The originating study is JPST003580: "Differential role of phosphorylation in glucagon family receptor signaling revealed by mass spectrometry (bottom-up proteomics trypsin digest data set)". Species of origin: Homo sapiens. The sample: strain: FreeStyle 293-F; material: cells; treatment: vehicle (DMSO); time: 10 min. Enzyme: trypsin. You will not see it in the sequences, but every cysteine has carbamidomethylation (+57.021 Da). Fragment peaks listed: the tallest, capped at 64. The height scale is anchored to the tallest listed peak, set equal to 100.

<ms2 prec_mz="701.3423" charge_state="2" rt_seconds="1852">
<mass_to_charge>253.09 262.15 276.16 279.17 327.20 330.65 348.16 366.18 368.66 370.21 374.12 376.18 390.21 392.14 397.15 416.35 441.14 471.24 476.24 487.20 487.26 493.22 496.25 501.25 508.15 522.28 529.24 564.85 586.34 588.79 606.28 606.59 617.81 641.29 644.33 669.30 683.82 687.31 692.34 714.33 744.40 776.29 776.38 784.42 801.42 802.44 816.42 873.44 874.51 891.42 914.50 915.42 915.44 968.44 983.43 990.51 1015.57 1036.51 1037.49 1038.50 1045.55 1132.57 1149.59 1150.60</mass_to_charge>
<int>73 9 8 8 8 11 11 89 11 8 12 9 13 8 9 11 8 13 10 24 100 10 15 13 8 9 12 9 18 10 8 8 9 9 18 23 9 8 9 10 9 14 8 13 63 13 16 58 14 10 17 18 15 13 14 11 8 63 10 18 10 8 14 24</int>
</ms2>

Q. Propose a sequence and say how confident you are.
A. DHLYGTLDPNTR [almost certain]

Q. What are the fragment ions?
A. 487.26 y4 | 366.18 b3 | 253.09 b2 | 1036.51 y9 | 873.44 y8 | 669.30 b6-H2O | 915.42 b8 | 816.42 y7 | 1149.59 y10 | 501.25 a4 | 390.21 y3 | 529.24 b4 | 348.16 b3-H2O | 692.34 precursor-H2O++ | 687.31 b6

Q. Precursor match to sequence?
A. The calculated m/z comes out at 701.3415, for an error of +1.1 ppm.

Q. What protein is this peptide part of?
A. Cytoplasmic dynein 1 heavy chain 1 (DYNC1H1, Q14204), residues 2262 to 2273.

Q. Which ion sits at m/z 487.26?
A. The ion y4 gives the peak at m/z 487.26; it corresponds to the last 4 residues (PNTR), charge 1+.

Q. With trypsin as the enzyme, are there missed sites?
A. No, none.